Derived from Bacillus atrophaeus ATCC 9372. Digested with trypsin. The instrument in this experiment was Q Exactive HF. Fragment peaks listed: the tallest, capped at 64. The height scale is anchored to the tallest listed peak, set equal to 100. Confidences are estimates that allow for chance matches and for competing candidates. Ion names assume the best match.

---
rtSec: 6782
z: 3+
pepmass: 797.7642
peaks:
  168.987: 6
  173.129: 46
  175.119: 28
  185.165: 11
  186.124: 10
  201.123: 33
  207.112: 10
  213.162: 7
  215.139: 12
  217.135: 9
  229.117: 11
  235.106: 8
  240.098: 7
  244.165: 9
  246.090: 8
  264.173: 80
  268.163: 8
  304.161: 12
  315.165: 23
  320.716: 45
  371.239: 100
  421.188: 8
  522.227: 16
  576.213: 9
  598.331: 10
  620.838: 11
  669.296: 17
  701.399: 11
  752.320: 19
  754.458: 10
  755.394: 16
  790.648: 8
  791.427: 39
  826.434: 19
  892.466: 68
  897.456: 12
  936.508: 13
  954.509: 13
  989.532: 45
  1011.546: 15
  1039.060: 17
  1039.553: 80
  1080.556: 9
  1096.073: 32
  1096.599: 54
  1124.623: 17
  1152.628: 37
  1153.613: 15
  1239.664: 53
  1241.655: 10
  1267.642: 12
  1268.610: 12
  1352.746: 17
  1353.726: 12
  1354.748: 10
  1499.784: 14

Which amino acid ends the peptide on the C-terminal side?
Arginine, i.e. R.

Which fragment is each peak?
175.119 y1 +R; 371.239 y3 +PV; 186.124 y3++; 264.173 y4++ +R; 320.716 y5++ +L; 791.427 y6 +C[+47.9847]; 892.466 y7 +T; 1039.553 y8 +F; 1152.628 y9 +L; 1267.642 y10 +D; 755.394 y12++ +EL; 897.456 y14++ +RQ; 989.532 y16++ +AL; 1039.060 y17++ +V; 1096.073 y18++ +N; 201.123 b2 +SL; 315.165 b3 +N; 754.458 b7; 1011.546 b9 +QE; 1124.623 b10 +L; 1239.664 b11 +D; 1352.746 b12 +L; 173.129 a2; 229.117 internal LD; 421.188 internal C[+47.9847]LR

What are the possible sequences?
SLNVALRQELDLFTC[+47.9847]LRPVR, probability 0.85; something else, probability 0.15

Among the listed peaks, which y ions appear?
y1, y3, y4, y5, y6, y7, y8, y9, y10, y12, y14, y16, y17 and y18.

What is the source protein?
Isocitrate dehydrogenase [NADP] (BATR1942_12350, A0ABM5M049), residues 104 to 123.

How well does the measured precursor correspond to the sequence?
The error is -1.4 ppm relative to the theoretical m/z of 797.7653.